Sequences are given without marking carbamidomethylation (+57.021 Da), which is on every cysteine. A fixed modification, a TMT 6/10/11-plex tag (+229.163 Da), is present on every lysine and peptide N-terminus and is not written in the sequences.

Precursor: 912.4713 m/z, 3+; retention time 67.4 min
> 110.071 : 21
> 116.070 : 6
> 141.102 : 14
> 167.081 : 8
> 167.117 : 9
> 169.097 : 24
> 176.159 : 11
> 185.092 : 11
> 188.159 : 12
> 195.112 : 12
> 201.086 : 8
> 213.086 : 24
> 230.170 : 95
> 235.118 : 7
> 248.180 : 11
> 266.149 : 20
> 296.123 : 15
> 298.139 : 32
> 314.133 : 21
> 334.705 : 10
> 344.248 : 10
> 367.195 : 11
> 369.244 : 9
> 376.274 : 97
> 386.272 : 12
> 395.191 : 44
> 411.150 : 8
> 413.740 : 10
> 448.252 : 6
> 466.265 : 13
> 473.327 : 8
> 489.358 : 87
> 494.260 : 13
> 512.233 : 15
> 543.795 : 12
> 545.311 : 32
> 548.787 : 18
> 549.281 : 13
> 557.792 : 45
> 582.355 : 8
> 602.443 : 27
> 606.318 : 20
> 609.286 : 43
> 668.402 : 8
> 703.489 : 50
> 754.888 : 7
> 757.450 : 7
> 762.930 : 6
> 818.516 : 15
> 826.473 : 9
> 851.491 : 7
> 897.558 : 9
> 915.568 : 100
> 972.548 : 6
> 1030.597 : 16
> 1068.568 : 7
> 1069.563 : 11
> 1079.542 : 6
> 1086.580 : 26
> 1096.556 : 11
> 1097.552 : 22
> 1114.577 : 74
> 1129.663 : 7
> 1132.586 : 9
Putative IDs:
  RVNSAS[Phospho]SSNPPAEVDPDTILK (0.55)
  RVNS[Phospho]ASSSNPPAEVDPDTILK (0.20)
  RVNSASSS[Phospho]NPPAEVDPDTILK (0.15)
Localization is not certain.
Species: Homo sapiens
Matched peaks for the first candidate:
> 110.071 : 21 "?"
> 116.070 : 6 "?"
> 141.102 : 14 "int(PA-CO)"
> 167.081 : 8 "?"
> 167.117 : 9 "int(PP-CO)"
> 169.097 : 24 "int(PA)"
> 176.159 : 11 "?"
> 185.092 : 11 "int(DP-CO)"
> 188.159 : 12 "?"
> 195.112 : 12 "int(PP)"
> 201.086 : 8 "int(AE)"
> 213.086 : 24 "int(DP)"
> 230.170 : 95 "tag ion"
> 235.118 : 7 "?"
> 248.180 : 11 "?"
> 266.149 : 20 "int(PPA)"
> 296.123 : 15 "int(PDT-H2O)"
> 298.139 : 32 "int(PAE)"
> 314.133 : 21 "int(PDT)"
> 334.705 : 10 "b4-H2O²⁺"
> 344.248 : 10 "?"
> 367.195 : 11 "?"
> 369.244 : 9 "?"
> 376.274 : 97 "y1"
> 386.272 : 12 "b1"
> 395.191 : 44 "int(PPAE)"
> 411.150 : 8 "?"
> 413.740 : 10 "b6-H3PO4²⁺"
> 448.252 : 6 "?"
> 466.265 : 13 "?"
> 473.327 : 8 "?"
> 489.358 : 87 "y2"
> 494.260 : 13 "int(PPAEV)"
> 512.233 : 15 "int(PAEVD)"
> 543.795 : 12 "?"
> 545.311 : 32 "?"
> 548.787 : 18 "?"
> 549.281 : 13 "?"
> 557.792 : 45 "b9-H3PO4²⁺"
> 582.355 : 8 "b3-NH3"
> 602.443 : 27 "y3"
> 606.318 : 20 "b10-H3PO4²⁺"
> 609.286 : 43 "int(PPAEVD)"
> 668.402 : 8 "b4-H2O"
> 703.489 : 50 "y4"
> 754.888 : 7 "b13-H3PO4²⁺"
> 757.450 : 7 "b5"
> 762.930 : 6 "?"
> 818.516 : 15 "y5"
> 826.473 : 9 "b6-H3PO4"
> 851.491 : 7 "?"
> 897.558 : 9 "y6-H2O"
> 915.568 : 100 "y6"
> 972.548 : 6 "?"
> 1030.597 : 16 "y7"
> 1068.568 : 7 "?"
> 1069.563 : 11 "?"
> 1079.542 : 6 "?"
> 1086.580 : 26 "?"
> 1096.556 : 11 "?"
> 1097.552 : 22 "?"
> 1114.577 : 74 "b9-H3PO4"
> 1129.663 : 7 "y8"
> 1132.586 : 9 "?"

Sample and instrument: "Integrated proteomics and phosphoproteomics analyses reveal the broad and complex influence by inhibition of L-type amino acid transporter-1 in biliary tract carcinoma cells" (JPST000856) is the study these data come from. Origin (species): Homo sapiens. Experimental condition: strain: KKU-100; material: biliary tract cancer cells; extract: IMAC phosphopeptide enrichment. Proteolysis was carried out with trypsin. The instrument was Q Exactive.